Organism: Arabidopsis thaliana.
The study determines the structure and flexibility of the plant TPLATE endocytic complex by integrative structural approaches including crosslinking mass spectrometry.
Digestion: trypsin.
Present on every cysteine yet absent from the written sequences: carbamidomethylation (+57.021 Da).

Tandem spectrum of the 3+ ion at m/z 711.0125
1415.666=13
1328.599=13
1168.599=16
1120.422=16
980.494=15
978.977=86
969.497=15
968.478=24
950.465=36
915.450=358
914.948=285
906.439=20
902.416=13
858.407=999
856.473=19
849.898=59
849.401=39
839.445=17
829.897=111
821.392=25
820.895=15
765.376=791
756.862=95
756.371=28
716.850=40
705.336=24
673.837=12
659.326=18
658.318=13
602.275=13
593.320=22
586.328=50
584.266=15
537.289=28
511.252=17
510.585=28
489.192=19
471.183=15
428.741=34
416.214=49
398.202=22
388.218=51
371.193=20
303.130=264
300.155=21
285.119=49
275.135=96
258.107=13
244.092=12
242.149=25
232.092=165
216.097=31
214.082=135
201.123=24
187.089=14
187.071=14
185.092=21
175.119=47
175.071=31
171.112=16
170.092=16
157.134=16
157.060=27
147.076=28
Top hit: SSGAIGEPSCSIENRPINSR (prob. 0.99)
PTMs: only the fixed ones
Elemental formula: C85H143N29O33S
Monoisotopic mass: 2130.0124 Da
Mass error: +1.5 ppm
Explained intensity: 92%
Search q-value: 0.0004
Protein match: GYF domain-containing protein (C24_LOCUS2709, A0A5S9W2N9)
Species: Arabidopsis thaliana
Measured neutral mass: 2130.016 Da
Order not fixed by the main ion series: S9-C10, S11-E13, N14-R15, P16-S19
Peak assignments: 147.076 [a2]; 157.060 [b2-H2O]; 171.112 [internal-IG]; 175.071 [b2]; 175.119 [y1]; 185.092 [internal-PS]; 187.071 [internal-GE]; 201.123 [internal-SI]; 214.082 [b3-H2O]; 216.097 [internal-SGA]; 232.092 [b3]; 242.149 [internal-GAI]; 244.092 [internal-EN]; 275.135 [a4]; 285.119 [b4-H2O]; 300.155 [internal-IGE]; 303.130 [b4]; 371.193 [internal-AIGE]; 388.218 [a5]; 398.202 [b5-H2O]; 416.214 [b5]; 428.741 [y7++]; 584.266 [b7-H2O]; 586.328 [y5]; 593.320 [y10++]; 602.275 [b7]; 705.336 [p-NH3+++]; 716.850 [y12++]; 756.371 [y13-H2O++]; 756.862 [y13-NH3++]; 765.376 [y13++]; 820.895 [y14-H2O++]; 821.392 [y14-NH3++]; 829.897 [y14++]; 839.445 [y7-NH3]; 849.401 [y15-H2O++]; 849.898 [y15-NH3++]; 856.473 [y7]; 858.407 [y15++]; 906.439 [y16-NH3++]; 914.948 [y16++]; 915.450 [y16++ M+1]; 950.465 [y17++]; 968.478 [y8-NH3]; 1168.599 [y10-NH3]; 1415.666 [y12-NH3]